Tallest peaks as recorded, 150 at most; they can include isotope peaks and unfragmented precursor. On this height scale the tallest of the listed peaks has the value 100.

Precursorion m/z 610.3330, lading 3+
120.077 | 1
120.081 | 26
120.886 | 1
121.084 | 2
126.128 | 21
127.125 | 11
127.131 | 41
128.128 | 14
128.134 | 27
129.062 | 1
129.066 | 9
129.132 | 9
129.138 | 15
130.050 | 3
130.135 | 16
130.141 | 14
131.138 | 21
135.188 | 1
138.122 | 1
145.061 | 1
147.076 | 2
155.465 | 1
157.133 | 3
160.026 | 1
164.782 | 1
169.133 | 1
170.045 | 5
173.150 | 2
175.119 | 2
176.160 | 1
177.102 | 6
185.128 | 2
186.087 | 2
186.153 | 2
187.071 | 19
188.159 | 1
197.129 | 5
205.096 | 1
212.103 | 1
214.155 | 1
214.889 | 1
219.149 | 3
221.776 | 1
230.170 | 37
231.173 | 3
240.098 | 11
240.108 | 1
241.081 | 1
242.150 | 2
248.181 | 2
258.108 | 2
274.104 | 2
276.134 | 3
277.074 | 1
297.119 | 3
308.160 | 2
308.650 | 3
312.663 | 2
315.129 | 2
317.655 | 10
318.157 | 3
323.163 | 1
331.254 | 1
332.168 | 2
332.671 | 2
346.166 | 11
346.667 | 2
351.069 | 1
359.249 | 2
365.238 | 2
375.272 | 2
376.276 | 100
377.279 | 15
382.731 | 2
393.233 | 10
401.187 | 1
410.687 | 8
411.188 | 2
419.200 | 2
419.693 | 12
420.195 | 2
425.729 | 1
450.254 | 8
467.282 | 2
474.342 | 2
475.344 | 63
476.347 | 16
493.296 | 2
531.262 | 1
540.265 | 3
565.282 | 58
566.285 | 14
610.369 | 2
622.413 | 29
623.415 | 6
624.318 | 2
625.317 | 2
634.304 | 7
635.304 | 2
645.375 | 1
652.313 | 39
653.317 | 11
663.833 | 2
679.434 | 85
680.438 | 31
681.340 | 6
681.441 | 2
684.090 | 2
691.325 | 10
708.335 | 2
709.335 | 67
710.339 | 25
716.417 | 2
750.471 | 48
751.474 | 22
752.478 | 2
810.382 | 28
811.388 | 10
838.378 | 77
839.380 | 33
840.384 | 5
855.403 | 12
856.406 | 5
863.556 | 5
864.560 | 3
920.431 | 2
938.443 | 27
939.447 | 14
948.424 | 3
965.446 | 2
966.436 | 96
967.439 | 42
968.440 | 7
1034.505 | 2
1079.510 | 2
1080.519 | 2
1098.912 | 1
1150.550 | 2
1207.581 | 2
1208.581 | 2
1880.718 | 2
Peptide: [+229.1629]-YGDSGEQIAGFVK[+229.1629] - very strong, 99%
Modified residues: a TMT 6/10/11-plex tag on the N-terminus and a TMT 6/10/11-plex tag on K13
Chemical formula: C77[13C]8H131N17[15N]2O25
Calculated monoisotopic mass: 1827.9773 Da
Precursor mass error: -0.0 ppm
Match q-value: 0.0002
Species: Homo sapiens
Measured neutral mass: 1827.977 Da
Stretches of unproven order: none
Peak identities: y1+ 376.276, y2+ 475.344, y3+ 622.413, y4+ 679.434, y5+ 750.471, y6+ 863.556, b1+ 393.233, b2+ 450.254, b3+ 565.282, b4+ 652.313, b5+ 709.335, b6+ 838.378, b7+ 966.436, b9+ 1150.550, b10+ 1207.581, y1-NH3+ 359.249, b4-H2O+ 634.304, b5-H2O+ 691.325, b7-H2O+ 948.424, a1+ 365.238, a4+ 624.318, a5+ 681.340, a6+ 810.382, a7+ 938.443, internal AG 129.066, internal SG 145.061, internal IA-CO 157.133, internal GF-CO 177.102, internal IA 185.128, internal GE 187.071, internal GF 205.096, internal QI-CO 214.155, internal EQ-H2O 240.098, internal QI 242.150, internal EQ 258.108, internal SGE 274.104, internal AGF 276.134, internal GEQ-H2O 297.119, internal GEQ 315.129, imm. F 120.081, cleaved tag 230.170, reporter 126.128, reporter 127.125, reporter 127.131, reporter 128.128, reporter 128.134, reporter 129.132, reporter 129.138, reporter 130.135, reporter 130.141, reporter 131.138, imm. F M+1 121.084, cleaved tag M+1 231.173, y1+ M+1 377.279, y2+ M+1 476.347, b3+ M+1 566.285, y3+ M+1 623.415, b4-H2O+ M+1 635.304, b4+ M+1 653.317, y4+ M+1 680.438, y4+ M+2 681.441, b5+ M+1 710.339, y5+ M+1 751.474, y5+ M+2 752.478, a6+ M+1 811.388, b6+ M+1 839.380, b6+ M+2 840.384, y6+ M+1 864.560, a7+ M+1 939.447, b7+ M+1 967.439, b7+ M+2 968.440, b10+ M+1 1208.581

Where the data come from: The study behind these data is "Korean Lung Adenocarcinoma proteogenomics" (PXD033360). Species: Homo sapiens. Recorded for this sample: material: lung tissue; clinical group: never-smoker lung adenocarcinoma without EGFR or ALK alteration; extract: tryptic peptides, high-pH reversed-phase fraction, global proteome; fraction: 16. Digest: trypsin. Spectra from Q Exactive, fragmentation method HCD.